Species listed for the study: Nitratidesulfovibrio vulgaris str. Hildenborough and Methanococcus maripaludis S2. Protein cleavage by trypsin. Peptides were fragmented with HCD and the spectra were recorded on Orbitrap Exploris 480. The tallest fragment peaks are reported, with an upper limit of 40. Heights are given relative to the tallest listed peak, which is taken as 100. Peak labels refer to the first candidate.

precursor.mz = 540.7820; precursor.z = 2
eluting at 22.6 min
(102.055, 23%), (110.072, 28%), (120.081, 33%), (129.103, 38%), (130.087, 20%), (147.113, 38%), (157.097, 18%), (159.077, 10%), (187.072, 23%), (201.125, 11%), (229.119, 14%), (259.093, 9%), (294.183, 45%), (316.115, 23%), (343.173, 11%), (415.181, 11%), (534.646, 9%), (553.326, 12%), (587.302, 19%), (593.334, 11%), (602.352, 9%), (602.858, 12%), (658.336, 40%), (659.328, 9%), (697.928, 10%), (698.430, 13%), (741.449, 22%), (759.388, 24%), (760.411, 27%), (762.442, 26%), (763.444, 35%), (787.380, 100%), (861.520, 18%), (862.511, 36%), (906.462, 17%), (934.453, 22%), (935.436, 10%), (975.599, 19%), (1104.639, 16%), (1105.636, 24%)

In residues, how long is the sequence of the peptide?
The peptide is 9 residues long.

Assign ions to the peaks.
y(1) +K: 147.113
y(2) +F: 294.183
b(3) +RAD: 343.173
b(5) +ML: 587.302
b(6) +A: 658.336
b(7) +E: 787.380
b(8) +F: 934.453
y(1)-H2O: 129.103
y(1)-NH3: 130.087
a(7): 759.388
imm(E): 102.055
imm(F): 120.081

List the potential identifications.
1) RADMLAEFK [very strong]

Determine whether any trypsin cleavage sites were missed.
1 skipped, after R1.

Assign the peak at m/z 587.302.
The ion b(5) gives the peak at m/z 587.302; it corresponds to the first 5 residues (RADML), charge 1+.